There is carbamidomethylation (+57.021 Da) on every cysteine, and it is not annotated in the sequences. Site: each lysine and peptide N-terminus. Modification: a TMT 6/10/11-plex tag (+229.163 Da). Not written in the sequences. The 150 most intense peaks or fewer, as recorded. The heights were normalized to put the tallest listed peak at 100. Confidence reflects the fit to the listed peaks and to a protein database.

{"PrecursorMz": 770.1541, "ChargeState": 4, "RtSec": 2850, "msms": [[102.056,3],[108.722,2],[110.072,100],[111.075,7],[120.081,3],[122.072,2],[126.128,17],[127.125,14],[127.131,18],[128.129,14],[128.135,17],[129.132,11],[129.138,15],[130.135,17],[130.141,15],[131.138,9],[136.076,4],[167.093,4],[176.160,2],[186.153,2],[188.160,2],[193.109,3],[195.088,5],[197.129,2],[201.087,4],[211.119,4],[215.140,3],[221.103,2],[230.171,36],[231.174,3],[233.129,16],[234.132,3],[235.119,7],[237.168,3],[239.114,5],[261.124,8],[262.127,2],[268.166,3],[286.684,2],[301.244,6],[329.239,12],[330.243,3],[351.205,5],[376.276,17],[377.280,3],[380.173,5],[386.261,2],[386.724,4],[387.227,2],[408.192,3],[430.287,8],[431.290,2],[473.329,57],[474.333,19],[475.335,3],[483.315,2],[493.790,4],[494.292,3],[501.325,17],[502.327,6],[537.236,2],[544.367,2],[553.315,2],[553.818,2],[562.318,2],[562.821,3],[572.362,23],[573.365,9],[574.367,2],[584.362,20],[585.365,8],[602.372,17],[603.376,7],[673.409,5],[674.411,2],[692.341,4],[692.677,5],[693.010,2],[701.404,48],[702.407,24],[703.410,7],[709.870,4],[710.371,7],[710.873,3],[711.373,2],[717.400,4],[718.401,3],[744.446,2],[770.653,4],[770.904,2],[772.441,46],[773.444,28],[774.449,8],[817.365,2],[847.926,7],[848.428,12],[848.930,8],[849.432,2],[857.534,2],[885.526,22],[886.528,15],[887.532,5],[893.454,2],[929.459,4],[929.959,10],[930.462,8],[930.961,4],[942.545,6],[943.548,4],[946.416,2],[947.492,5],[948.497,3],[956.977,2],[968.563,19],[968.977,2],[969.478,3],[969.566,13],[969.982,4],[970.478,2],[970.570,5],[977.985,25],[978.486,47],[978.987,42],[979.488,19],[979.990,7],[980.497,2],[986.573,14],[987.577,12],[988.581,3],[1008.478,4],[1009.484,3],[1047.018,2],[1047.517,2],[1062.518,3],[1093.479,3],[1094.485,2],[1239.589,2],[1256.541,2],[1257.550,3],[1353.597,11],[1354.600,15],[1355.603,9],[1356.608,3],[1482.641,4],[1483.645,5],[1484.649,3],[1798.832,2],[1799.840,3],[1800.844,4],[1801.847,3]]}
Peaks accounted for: y1 376.276 | y2 473.329 | y2²⁺ 237.168 | y3 602.372 | y4 717.400 | y6 947.492 | y7 1062.518 | y10²⁺ 709.870 | y12²⁺ 847.926 | y13²⁺ 929.459 | y14²⁺ 977.985 | b1 329.239 | b2 430.287 | b3 501.325 | b4 572.362 | b5 701.404 | b6 772.441 | b7 885.526 | b8 986.573 | b9²⁺ 562.318 | y3-H2O 584.362 | y14-H2O²⁺ 968.977 | y14-NH3²⁺ 969.478 | b3-H2O 483.315 | b8-H2O 968.563 | b9-H2O²⁺ 553.315 | a1 301.244 | a4 544.367 | a5 673.409 | a6 744.446 | a7 857.534 | int. LT-H2O 197.129 | int. AE 201.087 | int. TH-CO 211.119 | int. LT 215.140 | int. TH-H2O 221.103 | int. PY-CO 233.129 | int. HP 235.119 | int. TH 239.114 | int. PY 261.124 | int. PYF 408.192 | int. PYFE 537.236 | immonium E 102.056 | immonium H 110.072 | immonium F 120.081 | immonium Y 136.076 | cleaved tag 230.171 | reporter ion 126.128 | reporter ion 127.125 | reporter ion 127.131 | reporter ion 128.129 | reporter ion 128.135 | reporter ion 129.132 | reporter ion 129.138 | reporter ion 130.135 | reporter ion 130.141 | reporter ion 131.138 | immonium H+i 111.075 | cleaved tag+i 231.174 | int. PY-CO+i 234.132 | int. PY+i 262.127 | b1+i 330.243 | y1+i 377.280 | b2+i 431.290 | y2+i 474.333 | y2+2i 475.335 | b3+i 502.327 | b9-H2O²⁺+i 553.818 | b9²⁺+i 562.821 | b4+i 573.365 | b4+2i 574.367 | y3-H2O+i 585.365 | y3+i 603.376 | a5+i 674.411 | b5+i 702.407 | b5+2i 703.410 | y10²⁺+i 710.371 | y10²⁺+2i 710.873 | y10²⁺+3i 711.373 | y4+i 718.401 | b6+i 773.444 | b6+2i 774.449 | y12²⁺+i 848.428 | y12²⁺+2i 848.930 | y12²⁺+3i 849.432 | b7+i 886.528 | b7+2i 887.532 | y6+i 948.497 | b8-H2O+i 969.566 | y14-NH3²⁺+i 969.982 | y14-NH3²⁺+2i 970.478 | b8-H2O+2i 970.570 | y14²⁺+i 978.486 | y14²⁺+2i 978.987 | y14²⁺+3i 979.488 | b8+i 987.577 | b8+2i 988.581
Match: VTAAEALTHPYFESLRDTEDEPK
Confidence: confident
Modified residues: only the fixed ones
Cleavages seen: 18 of 22
Protein: Mitogen-activated protein kinase 12 (Mapk12, O08911)
Precursor neutral mass: 3076.587 Da
Order taken from the database: F12-E13, S14-R16, T18-E19

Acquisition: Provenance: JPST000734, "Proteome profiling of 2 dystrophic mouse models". The analysed material came from Mus musculus. Experimental condition: strain: C57BL/6 background; material: tibialis anterior muscle; health: mixed: healthy and Duchenne muscular dystrophy models; time: 80 weeks of age; multiplexed genotypes: wild type, mdx, mdx52 (3 mice each); fraction: IEF fraction 44. The proteins were cleaved with trypsin. Mass spectrometer Q Exactive, fragmentation HCD.